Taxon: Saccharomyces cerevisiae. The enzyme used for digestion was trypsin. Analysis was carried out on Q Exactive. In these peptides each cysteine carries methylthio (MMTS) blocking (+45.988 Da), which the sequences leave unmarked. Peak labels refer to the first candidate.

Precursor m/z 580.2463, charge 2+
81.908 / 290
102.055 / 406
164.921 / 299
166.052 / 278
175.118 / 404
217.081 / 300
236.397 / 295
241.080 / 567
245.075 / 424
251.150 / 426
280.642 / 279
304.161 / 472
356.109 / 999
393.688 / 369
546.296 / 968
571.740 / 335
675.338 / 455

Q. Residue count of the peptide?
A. Peptide length = 9 residues.

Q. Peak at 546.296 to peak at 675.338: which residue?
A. The distance between the peaks is 129.042, which fits the residue mass of glutamate (E), 129.043.

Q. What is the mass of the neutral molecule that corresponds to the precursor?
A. That works out to 1158.478 Da: (m/z − 1.00728) × 2.

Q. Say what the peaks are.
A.
175.118 → y1
304.161 → y2
546.296 → y4
675.338 → y5
241.080 → b2
356.109 → b3
393.688 → y6-H2O²⁺
571.740 → precursor-NH3²⁺
217.081 → int ED-CO
245.075 → int ED
102.055 → immonium E

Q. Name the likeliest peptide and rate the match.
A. (-17.03)-QEDEENKER 99%

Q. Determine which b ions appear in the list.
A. b2 and b3.

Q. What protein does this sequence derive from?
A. Valine amino-acid permease (BAP3, P41815), residues 581 to 589.

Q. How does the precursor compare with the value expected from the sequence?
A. m/z (calc) = 580.2467; error = -0.7 ppm.

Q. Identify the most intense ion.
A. The peak at m/z 356.109 is the ion b3, which here means the first 3 residues (QED), charge 1+.